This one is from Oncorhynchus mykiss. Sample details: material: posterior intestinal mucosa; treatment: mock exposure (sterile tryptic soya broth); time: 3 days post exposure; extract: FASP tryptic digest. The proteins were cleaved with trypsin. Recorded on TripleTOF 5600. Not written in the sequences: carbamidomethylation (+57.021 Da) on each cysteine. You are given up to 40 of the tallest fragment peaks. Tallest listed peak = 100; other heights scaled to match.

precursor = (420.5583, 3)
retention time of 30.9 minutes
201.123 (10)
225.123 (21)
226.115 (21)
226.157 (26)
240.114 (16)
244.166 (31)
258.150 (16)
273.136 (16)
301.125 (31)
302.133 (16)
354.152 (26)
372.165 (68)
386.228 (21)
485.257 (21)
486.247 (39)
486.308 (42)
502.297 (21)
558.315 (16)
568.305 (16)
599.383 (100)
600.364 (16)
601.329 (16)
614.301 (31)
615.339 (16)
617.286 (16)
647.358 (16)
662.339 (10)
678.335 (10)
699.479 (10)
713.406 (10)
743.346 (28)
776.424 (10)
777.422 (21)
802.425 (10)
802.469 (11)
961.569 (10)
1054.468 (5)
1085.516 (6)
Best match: HYALEEIKEK
Certainty: near certain
Modified residues: none
Elemental formula: C57H90N14O18
Theoretical neutral mass: 1258.6558 Da
Error: -2.1 ppm
Bonds covered: 3 of 9
Order not shown by the fragments: H1-L4, I7-K10
Ion assignments:
| m/z | ion |
|---|---|
| 258.150 | y2-H2O |
| 273.136 | a2 |
| 485.257 | b4 |
| 614.301 | b5 |
| 743.346 | b6 |